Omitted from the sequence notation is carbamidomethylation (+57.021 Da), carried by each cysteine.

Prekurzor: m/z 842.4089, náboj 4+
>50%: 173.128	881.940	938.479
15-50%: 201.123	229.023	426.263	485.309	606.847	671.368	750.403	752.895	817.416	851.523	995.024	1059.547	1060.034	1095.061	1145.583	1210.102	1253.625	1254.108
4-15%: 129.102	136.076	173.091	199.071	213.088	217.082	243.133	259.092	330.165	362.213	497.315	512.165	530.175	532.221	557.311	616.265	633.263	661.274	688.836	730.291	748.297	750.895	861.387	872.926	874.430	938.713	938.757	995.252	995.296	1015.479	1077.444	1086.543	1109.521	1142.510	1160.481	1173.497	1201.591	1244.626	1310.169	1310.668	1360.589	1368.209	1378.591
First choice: SIESDTDLSETAELIEEYEVFDPTRPRPK - very strong, 99%
Modifications: none; Calculated monoisotopic mass: 3365.6151 Da; Intensity explained: 78%; Cleavages seen: 20 of 28; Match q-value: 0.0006; Taxon: Homo sapiens; Peptide ends: one end was not made by the enzyme; Stretches of unproven order: S1-I2, S4-D5, F21-D22, P23-R25, P26-K29
Interpreted peaks:
mz,ion
497.315,y4
851.523,y7
426.263,y7^2
557.311,y9^2
606.847,y10^2
671.368,y11^2
752.895,y12^2
817.416,y13^2
881.940,y14^2
938.479,y15^2
995.024,y16^2
1059.547,y17^2
1095.061,y18^2
1145.583,y19^2
1210.102,y20^2
1253.625,y21^2
1310.169,y22^2
201.123,b2
330.165,b3
532.221,b5
633.263,b6
748.297,b7
861.387,b8
1077.444,b10
1378.591,b13
129.102,y1-H2O
872.926,y14-H2O^2
1086.543,y18-NH3^2
1201.591,y20-NH3^2
1244.626,y21-H2O^2
730.291,b7-H2O
1160.481,b11-H2O
1360.589,b13-H2O
173.128,a2
173.091,internal-TA
199.071,internal-ES-H2O
213.088,internal-DP
217.082,internal-ES
243.133,internal-IE
259.092,internal-EE
136.076,imm. Y
1310.668,y22^2+i

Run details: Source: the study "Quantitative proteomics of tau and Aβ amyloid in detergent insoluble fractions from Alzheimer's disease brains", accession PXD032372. Sample: Homo sapiens. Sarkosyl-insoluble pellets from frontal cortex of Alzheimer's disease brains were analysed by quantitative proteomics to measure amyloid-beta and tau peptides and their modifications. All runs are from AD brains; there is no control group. Experimental condition: material: frontal cortex; clinical group: Alzheimer's disease. Enzyme: trypsin. Tandem mass spectra were obtained on Orbitrap Eclipse by means of HCD fragmentation.